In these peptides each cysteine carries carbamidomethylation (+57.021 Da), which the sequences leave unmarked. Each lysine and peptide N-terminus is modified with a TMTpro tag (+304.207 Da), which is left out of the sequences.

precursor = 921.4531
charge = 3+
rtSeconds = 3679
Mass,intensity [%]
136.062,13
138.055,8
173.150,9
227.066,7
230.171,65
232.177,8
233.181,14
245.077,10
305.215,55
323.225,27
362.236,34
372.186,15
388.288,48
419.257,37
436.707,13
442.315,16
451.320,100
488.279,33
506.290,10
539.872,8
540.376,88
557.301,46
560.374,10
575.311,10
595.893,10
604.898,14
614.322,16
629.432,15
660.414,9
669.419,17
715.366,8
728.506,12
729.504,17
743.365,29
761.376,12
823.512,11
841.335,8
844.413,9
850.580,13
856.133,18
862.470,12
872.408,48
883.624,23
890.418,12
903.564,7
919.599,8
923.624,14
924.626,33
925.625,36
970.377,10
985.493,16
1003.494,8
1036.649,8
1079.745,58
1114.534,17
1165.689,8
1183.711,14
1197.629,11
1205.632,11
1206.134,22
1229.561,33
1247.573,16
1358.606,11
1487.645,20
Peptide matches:
#1 GGS(+79.97)S(+79.97)GEELEDEEPVKK (prob. 99%)
Mods: phosphorylation on S3 and phosphorylation on S4
Formula: C93[13C]21H189N21[15N]6O46P2
Share of listed intensity explained: 39%
Backbone bonds with an ion: 7 of 15
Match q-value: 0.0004
From protein: Hepatoma-derived growth factor-related protein 2 (Hdgfl2, Q3UMU9)
Position in protein: 364-379
Labelled peaks:
y1 451.320
y2 883.624
y2++ 442.315
y4 1079.745
y4++ 540.376
y5++ 604.898
y6++ 669.419
b1 362.236
b2 419.257
y5-H2O++ 595.893
y6-H2O++ 660.414
b3-H3PO4 488.279
b6-H3PO4 841.335
b7-H3PO4 970.377
internal PVK 629.432
cleaved tag 305.215

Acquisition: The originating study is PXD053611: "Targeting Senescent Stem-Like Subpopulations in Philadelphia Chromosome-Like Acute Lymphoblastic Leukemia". Species: Mus musculus. Experimental condition: run type: fraction series; material: leukemia cells from xenograft; health: CRLF2-rearranged Ph-like B-cell acute lymphoblastic leukemia; treatment: ruxolitinib in vivo; extract: TiO2 phosphopeptide enrichment; mixed channels: ruxolitinib 0, 3, 7, 28, 56 days in two xenograft models; fraction: 17. Proteins were cut into peptides with trypsin. Instrument: Q Exactive HF (fragmentation by HCD).